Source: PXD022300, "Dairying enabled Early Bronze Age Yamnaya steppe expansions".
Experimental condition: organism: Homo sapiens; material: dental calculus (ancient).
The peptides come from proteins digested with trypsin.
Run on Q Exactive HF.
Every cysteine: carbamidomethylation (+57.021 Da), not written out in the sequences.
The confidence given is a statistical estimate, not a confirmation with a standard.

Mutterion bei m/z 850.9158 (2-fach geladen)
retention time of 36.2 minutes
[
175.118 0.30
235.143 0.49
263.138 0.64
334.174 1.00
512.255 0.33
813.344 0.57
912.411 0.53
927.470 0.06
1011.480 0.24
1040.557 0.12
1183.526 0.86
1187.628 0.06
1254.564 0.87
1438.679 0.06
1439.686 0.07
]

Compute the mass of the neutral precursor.
1699.817 Da; that is (m/z − 1.00728) times 2.

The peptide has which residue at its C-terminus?
R = arginine.

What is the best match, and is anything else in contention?
YVALAGDVVGEDAHER (very strong, 99%)

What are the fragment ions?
{"334.17": "b3+", "1254.56": "y12+", "1183.53": "y11+", "263.14": "b2+", "813.34": "y7+", "912.41": "y8+", "235.14": "a2+", "512.26": "y4+", "175.12": "y1+", "1011.48": "y9+", "1439.69": "y14+ isotope", "1438.68": "y14+"}

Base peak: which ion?
mz=334.174; ion=b3+; description=the first 3 residues (YVA), charge 1+

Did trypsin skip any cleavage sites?
The peptide contains none.